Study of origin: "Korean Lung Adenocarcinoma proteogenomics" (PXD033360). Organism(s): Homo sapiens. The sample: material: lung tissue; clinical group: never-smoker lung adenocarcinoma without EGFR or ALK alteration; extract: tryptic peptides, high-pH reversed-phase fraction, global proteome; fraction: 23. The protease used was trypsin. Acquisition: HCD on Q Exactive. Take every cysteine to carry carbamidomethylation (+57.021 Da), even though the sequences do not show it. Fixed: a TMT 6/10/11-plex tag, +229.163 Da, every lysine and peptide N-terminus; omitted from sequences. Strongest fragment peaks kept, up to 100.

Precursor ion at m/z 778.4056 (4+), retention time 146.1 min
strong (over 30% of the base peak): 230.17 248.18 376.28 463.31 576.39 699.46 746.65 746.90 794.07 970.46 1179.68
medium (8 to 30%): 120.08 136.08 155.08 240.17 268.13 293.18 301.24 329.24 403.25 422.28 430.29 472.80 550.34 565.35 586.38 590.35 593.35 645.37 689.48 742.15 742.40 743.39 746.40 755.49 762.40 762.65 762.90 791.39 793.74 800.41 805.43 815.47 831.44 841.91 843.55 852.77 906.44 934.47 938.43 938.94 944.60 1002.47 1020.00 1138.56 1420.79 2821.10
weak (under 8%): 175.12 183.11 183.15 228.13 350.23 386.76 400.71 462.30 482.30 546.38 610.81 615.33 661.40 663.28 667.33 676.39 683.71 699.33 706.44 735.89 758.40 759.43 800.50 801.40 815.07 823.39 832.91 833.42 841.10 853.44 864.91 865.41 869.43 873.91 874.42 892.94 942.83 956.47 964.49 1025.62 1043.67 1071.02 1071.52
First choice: VTYM[Oxidation]EEERNFTTEQVTAM[Oxidation]LLSK
Match confidence: probable
Modified residues: oxidation on M4 and oxidation on M18
Formula: C129[13C]8H222N30[15N]2O45S2
Precursor error: +6.9 ppm
Share of listed intensity explained: 40%
Source protein: Heat shock 70 kDa protein 4 (HSPA4, P34932)
Protein positions: 103-124
Observed mass: 3109.593 Da
Residues the ladder does not order: M4-E5, E6-N9, F10-T11, V15-M18
Peak assignments:
immonium F 120.08
immonium Y 136.08
cleaved tag 230.17
a1 301.24
b1 329.24
y1 376.28
b2 430.29
y2 463.31
a3 565.35
y3 576.39
b3 593.35
b4-CH4SO 676.39
y4 689.48
b9 2+ 699.33
prec-CH4SO 4+ 762.40
prec-CH4SO 4+ isotope 762.65
prec-CH4SO 4+ 2nd isotope 762.90
b5-CH4SO 805.43
b11 2+ 823.39
y6-CH4SO 843.55
b12-H2O 2+ 864.91
b12-H2O 2+ isotope 865.41
b5 869.43
b12 2+ 873.91
b6-CH4SO 934.47
b13 2+ 938.43
b13 2+ isotope 938.94
y7-CH4SO 944.60
b14 2+ 1002.47
y8-CH4SO 1043.67